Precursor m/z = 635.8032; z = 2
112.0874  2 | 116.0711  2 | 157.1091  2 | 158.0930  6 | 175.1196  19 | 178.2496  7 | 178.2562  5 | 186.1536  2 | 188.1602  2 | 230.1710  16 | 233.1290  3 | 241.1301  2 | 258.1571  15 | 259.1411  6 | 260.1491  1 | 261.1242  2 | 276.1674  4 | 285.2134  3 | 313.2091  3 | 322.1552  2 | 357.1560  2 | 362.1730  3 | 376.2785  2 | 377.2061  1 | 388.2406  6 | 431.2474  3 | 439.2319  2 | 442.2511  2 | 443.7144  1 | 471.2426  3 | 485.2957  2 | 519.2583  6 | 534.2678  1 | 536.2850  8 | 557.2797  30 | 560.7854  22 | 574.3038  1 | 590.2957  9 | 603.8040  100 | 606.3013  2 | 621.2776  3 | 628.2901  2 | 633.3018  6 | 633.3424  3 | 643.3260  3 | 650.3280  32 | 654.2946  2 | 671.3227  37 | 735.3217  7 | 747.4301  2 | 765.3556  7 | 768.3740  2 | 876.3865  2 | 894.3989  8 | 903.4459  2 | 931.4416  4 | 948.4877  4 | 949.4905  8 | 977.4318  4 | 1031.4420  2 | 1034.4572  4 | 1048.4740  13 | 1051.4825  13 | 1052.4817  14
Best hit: [TMT6plex]-M[Oxidation]EDNPYTR
Confidence in the match: 99%
Calculated mass: 1269.5862 Da | Backbone bonds with an ion: 7 of 7 | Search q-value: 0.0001 | Protein's organism: Desulfitobacterium hafniense | Residues the ladder does not order: none
Marked peaks:
112.0874  2 = Imm-R-NH3 | 116.0711  2 = ? | 157.1091  2 = y1-H2O | 158.0930  6 = y1-NH3 | 175.1196  19 = y1 | 178.2496  7 = ? | 178.2562  5 = ? | 186.1536  2 = ? | 188.1602  2 = ? | 230.1710  16 = tag ion | 233.1290  3 = ? | 241.1301  2 = ? | 258.1571  15 = y2-H2O | 259.1411  6 = y2-NH3 | 260.1491  1 = ? | 261.1242  2 = ? | 276.1674  4 = y2 | 285.2134  3 = ? | 313.2091  3 = ? | 322.1552  2 = ? | 357.1560  2 = ? | 362.1730  3 = internal PYT | 376.2785  2 = ? | 377.2061  1 = b1 | 388.2406  6 = ? | 431.2474  3 = ? | 439.2319  2 = y3 | 442.2511  2 = b2-CH4SO | 443.7144  1 = ? | 471.2426  3 = ? | 485.2957  2 = ? | 519.2583  6 = y4-NH3 | 534.2678  1 = ? | 536.2850  8 = y4 | 557.2797  30 = b3-CH4SO | 560.7854  22 = ? | 574.3038  1 = ? | 590.2957  9 = ? | 603.8040  100 = p-CH4SO 2+ | 606.3013  2 = ? | 621.2776  3 = b3 | 628.2901  2 = ? | 633.3018  6 = y5-NH3 | 633.3424  3 = ? | 643.3260  3 = ? | 650.3280  32 = y5 | 654.2946  2 = ? | 671.3227  37 = b4-CH4SO | 735.3217  7 = b4 | 747.4301  2 = ? | 765.3556  7 = y6 | 768.3740  2 = b5-CH4SO | 876.3865  2 = y7-H2O | 894.3989  8 = y7 | 903.4459  2 = ? | 931.4416  4 = b6-CH4SO | 948.4877  4 = ? | 949.4905  8 = ? | 977.4318  4 = b6-H2O | 1031.4420  2 = ? | 1034.4572  4 = ? | 1048.4740  13 = ? | 1051.4825  13 = ? | 1052.4817  14 = ?

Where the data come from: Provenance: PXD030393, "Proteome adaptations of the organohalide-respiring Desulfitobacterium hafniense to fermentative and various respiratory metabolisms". The origin of the sample is Desulfitobacterium hafniense DCB-2. The sample: strain: DCB-2; material: cells; extract: OFF-Gel peptide fraction; fraction: 01. Proteins were proteolysed with trypsin. Measured on Orbitrap Fusion Lumos (HCD).